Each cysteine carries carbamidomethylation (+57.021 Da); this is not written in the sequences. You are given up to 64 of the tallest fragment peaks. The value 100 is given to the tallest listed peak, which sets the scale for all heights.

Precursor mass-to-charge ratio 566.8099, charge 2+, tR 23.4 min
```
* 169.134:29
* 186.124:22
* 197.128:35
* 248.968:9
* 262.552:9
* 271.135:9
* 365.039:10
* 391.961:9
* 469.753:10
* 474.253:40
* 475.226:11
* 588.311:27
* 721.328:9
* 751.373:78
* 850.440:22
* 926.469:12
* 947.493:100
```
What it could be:
* GKPVYLNGER - secure
Mods: none; Intensity explained: 83%; Bond coverage: 5 of 9; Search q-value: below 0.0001; Order taken from the database: G1-K2, N7-R10
Fragment annotation: y_4 (475.226); y_5 (588.311); y_6 (751.373); y_7 (850.440); y_8 (947.493); y_8(2+) (474.253); b_2 (186.124); int(PV-CO) (169.134); int(PV) (197.128)

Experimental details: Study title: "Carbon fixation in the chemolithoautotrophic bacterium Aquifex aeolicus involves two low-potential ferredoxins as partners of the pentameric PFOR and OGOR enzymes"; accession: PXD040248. The sample under study is from Aquifex aeolicus. Sample conditions: strain: VF5; material: cells; medium: SME mineral medium with H2/CO2 and thiosulfate; time: late exponential phase; extract: soluble fraction. Proteins were digested with trypsin. Acquired on Q Exactive with HCD.